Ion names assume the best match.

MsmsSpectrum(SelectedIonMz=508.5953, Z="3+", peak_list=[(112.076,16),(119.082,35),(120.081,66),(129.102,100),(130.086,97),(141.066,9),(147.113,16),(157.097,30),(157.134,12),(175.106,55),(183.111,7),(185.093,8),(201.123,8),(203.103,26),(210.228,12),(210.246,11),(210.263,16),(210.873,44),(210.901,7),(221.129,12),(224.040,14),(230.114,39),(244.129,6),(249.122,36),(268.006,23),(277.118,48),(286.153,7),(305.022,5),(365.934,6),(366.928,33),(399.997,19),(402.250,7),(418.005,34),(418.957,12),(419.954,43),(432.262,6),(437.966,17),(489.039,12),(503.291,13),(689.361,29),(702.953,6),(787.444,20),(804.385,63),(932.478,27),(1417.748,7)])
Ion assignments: y3 (402.250), y4 (503.291), y6 (689.361), y7 (804.385), y8 (932.478), b2 (203.103), y2-NH3 (286.153), b2-H2O (185.093), a2 (175.106), imm(F) (120.081)
Interpretation: TTFEIKDGETVQR - 0.99
Mods: none
Mass error: +0.9 ppm
Matched intensity: 27%
Bond coverage: 6 of 12
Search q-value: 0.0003
Protein: Surfactin synthase subunit 1 (srfAA, P27206)
Organism: Bacillus subtilis
Measured neutral mass: 1522.764 Da
Stretches of unproven order: F3-I5, G8-E9, V11-R13

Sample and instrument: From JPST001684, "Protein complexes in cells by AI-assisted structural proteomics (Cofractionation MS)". Organism(s): Bacillus subtilis subsp. subtilis str. 168. Sample details: strain: 168. The protein sample was treated with trypsin for digestion. The experiment used Q Exactive as its mass spectrometer.